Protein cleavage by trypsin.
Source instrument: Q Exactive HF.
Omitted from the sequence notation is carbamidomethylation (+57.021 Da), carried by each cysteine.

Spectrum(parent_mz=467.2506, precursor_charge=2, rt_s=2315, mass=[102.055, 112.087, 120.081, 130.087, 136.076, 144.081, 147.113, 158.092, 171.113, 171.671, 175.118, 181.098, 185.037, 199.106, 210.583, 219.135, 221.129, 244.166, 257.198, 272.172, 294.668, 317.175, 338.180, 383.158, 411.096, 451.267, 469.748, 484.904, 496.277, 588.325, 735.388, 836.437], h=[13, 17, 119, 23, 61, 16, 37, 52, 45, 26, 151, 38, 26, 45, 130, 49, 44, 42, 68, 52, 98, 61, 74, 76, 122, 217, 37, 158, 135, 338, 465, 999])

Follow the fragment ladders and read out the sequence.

Since the precursor at m/z 467.2506 has charge 2+, its neutral mass is 932.487 Da.

The y ladder begins at 19.018 (water plus a proton) and is read from the C-terminus:
y1 175.118: +156.100 = R
y2 338.180: +163.062 = Y
y3 451.267: +113.087 = L/I
y4 588.325: +137.058 = H
y5 735.388: +147.063 = F
y6 836.437: +101.049 = T
Whole peptide (MH+) minus the last y ion: 97.06 = P

Spectrum assigned to PTFHLYR (calc. 932.487 Da). The mass differences alone cannot distinguish L from I.

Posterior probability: 99%
Identified fragments:
  112.087 immonium R-NH3
  120.081 immonium F
  136.076 immonium Y
  158.092 y1-NH3
  171.113 a2
  175.118 y1
  181.098 b2-H2O
  199.106 b2
  294.668 y4++
  338.180 y2
  451.267 y3
  588.325 y4
  735.388 y5
  836.437 y6